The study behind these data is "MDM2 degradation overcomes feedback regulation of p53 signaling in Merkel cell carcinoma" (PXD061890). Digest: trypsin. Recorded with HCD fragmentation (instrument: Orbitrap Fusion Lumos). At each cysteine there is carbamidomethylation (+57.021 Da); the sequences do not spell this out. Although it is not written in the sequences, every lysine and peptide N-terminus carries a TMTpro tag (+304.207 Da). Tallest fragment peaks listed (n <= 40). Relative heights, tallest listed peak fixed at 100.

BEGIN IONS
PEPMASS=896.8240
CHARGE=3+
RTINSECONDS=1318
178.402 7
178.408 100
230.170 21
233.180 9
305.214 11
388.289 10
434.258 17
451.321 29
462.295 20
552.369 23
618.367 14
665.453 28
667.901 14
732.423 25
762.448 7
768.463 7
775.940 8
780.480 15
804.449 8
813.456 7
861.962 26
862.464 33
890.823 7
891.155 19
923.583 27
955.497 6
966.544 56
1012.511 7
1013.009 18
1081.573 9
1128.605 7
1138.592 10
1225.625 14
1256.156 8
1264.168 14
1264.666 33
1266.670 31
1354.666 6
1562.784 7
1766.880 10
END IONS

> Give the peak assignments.
451.32: y1, 552.37: y2, 665.45: y3, 780.48: y4, 966.54: y6, 1081.57: y7, 1138.59: y8, 1225.63: y9, 1354.67: y10, 434.26: b1, 923.58: b3, 462.30: b3^2, 618.37: b7^2, 667.90: b8^2, 732.42: b9^2, 775.94: b10^2, 804.45: b11^2, 861.96: b12^2, 1012.51: b15^2, 890.82: p-H2O^3, 891.16: p-NH3^3, 305.21: cleaved tag, 862.46: b12^2 M+1

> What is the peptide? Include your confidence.
EGKPGGTVESGN[Deamidated]GEDLTK [99%]